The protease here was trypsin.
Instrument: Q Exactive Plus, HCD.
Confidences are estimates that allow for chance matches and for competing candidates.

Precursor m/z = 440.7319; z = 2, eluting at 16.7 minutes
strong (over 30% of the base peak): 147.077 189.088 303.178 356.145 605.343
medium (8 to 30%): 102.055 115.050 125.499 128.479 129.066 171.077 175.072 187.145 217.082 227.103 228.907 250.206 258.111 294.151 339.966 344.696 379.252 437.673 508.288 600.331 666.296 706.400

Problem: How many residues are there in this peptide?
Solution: 8 amino acid residues.

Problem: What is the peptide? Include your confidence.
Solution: SSTPEEVK(+4) (prob. 99%)

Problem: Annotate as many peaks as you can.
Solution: y5 (605.343), y5++ (303.178), int(PEE) (356.145), a2 (147.077), int(ST) (189.088), int(ST-H2O) (171.077), y6 (706.400), y6-H2O++ (344.696), y2 (250.206), Imm-E (102.055), y4 (508.288), b2 (175.072), b3-H2O (258.111), y3 (379.252), int(PE) (227.103)